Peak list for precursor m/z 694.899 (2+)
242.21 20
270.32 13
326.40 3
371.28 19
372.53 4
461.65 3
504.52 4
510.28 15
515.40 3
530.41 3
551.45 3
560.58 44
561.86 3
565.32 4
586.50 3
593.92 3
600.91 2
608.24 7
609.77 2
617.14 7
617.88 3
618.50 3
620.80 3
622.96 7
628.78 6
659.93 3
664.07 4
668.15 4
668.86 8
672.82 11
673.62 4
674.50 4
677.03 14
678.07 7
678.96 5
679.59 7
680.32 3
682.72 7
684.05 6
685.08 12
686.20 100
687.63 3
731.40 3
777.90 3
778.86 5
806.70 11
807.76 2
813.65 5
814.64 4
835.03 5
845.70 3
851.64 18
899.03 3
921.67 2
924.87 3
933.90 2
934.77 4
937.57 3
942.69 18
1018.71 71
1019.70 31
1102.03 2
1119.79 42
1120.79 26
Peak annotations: {"530.41": "y4+", "806.70": "y6+ +LY", "921.67": "y7+ +D", "1018.71": "y8+ +P", "510.28": "y8++", "1119.79": "y9+ +T", "560.58": "y9++", "270.32": "b2+ +[Carbamidomethyl]-VL", "371.28": "b3+ +T", "565.32": "b5-H2O+", "242.21": "a2+", "686.20": "prec-H2O++", "807.76": "y6+ M+1", "1019.70": "y8+ M+1", "1120.79": "y9+ M+1"}
Assignment: [Carbamidomethyl]-VLTPDLYNKLR
Reliability: tentative
Precursor neutral mass: 1387.783 Da

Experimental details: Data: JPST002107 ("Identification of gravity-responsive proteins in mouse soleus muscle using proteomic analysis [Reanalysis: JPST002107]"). This one is from Mus musculus. Digestion was done with trypsin. Spectra were acquired by CID fragmentation; the instrument was LTQ Orbitrap Elite. Fragment tolerance: 0.5 m/z.